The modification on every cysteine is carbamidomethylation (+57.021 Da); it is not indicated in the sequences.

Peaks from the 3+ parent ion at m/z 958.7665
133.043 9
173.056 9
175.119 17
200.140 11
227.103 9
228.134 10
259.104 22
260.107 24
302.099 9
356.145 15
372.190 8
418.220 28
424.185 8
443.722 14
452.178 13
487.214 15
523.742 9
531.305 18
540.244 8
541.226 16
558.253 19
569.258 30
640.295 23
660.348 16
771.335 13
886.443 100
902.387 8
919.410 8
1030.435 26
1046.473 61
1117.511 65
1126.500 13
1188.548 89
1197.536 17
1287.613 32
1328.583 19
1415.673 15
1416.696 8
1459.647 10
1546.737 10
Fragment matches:
y1+ +R	175.12
y3+ +GW	418.22
y4+ +I	531.31
y5+ +E	660.35
y7+ +PE	886.44
y7++	443.72
y8+ +C	1046.47
y8++	523.74
y9+ +A	1117.51
y10+ +A	1188.55
y11+ +V	1287.61
y12+ +Q	1415.67
b3+ +SGN	259.10
b4+ +L	372.19
b5+ +D	487.21
b6+ +A	558.25
b12+	1126.50
b13+ +A	1197.54
b14+ +M	1328.58
b6-H2O+	540.24
b6-NH3+	541.23
NL-CO internal	200.14
PE internal	227.10
NL internal	228.13
MQ internal	260.11
PEE internal	356.15
PEGGLD internal	569.26
imm. C(cam)	133.04
First choice: SGNLDAPEGGLDAMMQVAACPEEIGWR, confident, 99%
Theoretical neutral mass: 2873.2782 Da | Share of listed intensity explained: 83% | Cleavages seen: 17 of 26 | Source protein: Integrin beta-2 (ITGB2, P05107) | Species: Homo sapiens | Neutral mass: 2873.278 Da | Stretches of unproven order: S1-N3, P7-D12, P21-E22, G25-W26

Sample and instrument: The material is from Homo sapiens. Sample details: clinical group: histologically normal; time: adult; material: monocytes; extract: basic reversed-phase peptide fractionation; method: basic reversed-phase fractionation, LTQ Orbitrap Elite; fraction: 12. The method of fragmentation was HCD.